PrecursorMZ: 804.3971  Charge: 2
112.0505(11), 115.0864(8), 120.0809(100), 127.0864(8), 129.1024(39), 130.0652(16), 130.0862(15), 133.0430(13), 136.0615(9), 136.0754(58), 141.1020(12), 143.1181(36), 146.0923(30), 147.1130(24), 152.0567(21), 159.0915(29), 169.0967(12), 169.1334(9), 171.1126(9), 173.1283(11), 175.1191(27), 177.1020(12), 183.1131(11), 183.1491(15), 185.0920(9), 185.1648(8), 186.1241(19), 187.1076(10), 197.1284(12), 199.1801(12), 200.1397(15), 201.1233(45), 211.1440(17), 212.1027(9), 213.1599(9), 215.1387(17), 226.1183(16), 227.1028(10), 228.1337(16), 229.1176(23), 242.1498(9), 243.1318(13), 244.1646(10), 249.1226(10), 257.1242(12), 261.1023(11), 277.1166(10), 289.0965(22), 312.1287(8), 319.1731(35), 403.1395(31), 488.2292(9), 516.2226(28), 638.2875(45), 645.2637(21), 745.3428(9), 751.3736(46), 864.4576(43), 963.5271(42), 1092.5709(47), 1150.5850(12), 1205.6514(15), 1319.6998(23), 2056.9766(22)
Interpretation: [Carbamidomethyl]-AC[Carbamidomethyl]NLEVILGFDGSR
Chance of being right: 85%
Also possible: nothing close
PTMs: carbamidomethylation on the N-terminus and carbamidomethylation on C2; Molecular formula: C68H110N20O23S; Calculated mass: 1606.7773 Da; Precursor mass error: +1.4 ppm; Observed mass: 1606.780 Da; Order taken from the database: A1-C2, G9-D11, G12-S13
Peak annotations:
112.0505(11) "unknown", 115.0864(8) "unknown", 120.0809(100) "imm F", 127.0864(8) "unknown", 129.1024(39) "unknown", 130.0652(16) "unknown", 130.0862(15) "unknown", 133.0430(13) "imm C(cam)", 136.0615(9) "unknown", 136.0754(58) "unknown", 141.1020(12) "unknown", 143.1181(36) "internal LG-CO", 146.0923(30) "unknown", 147.1130(24) "unknown", 152.0567(21) "unknown", 159.0915(29) "unknown", 169.0967(12) "unknown", 169.1334(9) "unknown", 171.1126(9) "internal LG", 173.1283(11) "unknown", 175.1191(27) "y(1)", 177.1020(12) "unknown", 183.1131(11) "unknown", 183.1491(15) "unknown", 185.0920(9) "unknown", 185.1648(8) "internal VI-CO", 186.1241(19) "unknown", 187.1076(10) "unknown", 197.1284(12) "unknown", 199.1801(12) "unknown", 200.1397(15) "internal NL-CO", 201.1233(45) "internal EV-CO", 211.1440(17) "unknown", 212.1027(9) "unknown", 213.1599(9) "internal VI", 215.1387(17) "internal LE-CO", 226.1183(16) "unknown", 227.1028(10) "unknown", 228.1337(16) "internal NL", 229.1176(23) "internal EV", 242.1498(9) "unknown", 243.1318(13) "internal LE", 244.1646(10) "unknown", 249.1226(10) "unknown", 257.1242(12) "unknown", 261.1023(11) "a(2)", 277.1166(10) "unknown", 289.0965(22) "b(2)", 312.1287(8) "unknown", 319.1731(35) "y(3)", 403.1395(31) "b(3)", 488.2292(9) "a(4)", 516.2226(28) "b(4)", 638.2875(45) "y(6)", 645.2637(21) "b(5)", 745.3428(9) "unknown", 751.3736(46) "y(7)", 864.4576(43) "y(8)", 963.5271(42) "y(9)", 1092.5709(47) "y(10)", 1150.5850(12) "unknown", 1205.6514(15) "y(11)", 1319.6998(23) "y(12)", 2056.9766(22) "unknown"

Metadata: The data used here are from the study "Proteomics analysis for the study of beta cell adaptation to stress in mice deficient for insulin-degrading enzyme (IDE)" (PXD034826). The sample was taken from Mus musculus. Experimental condition: strain: NOD; material: pancreatic islets. Cleavage enzyme: trypsin. The spectra were recorded on timsTOF. The software merged each recognised isotope cluster into one peak at charge 1.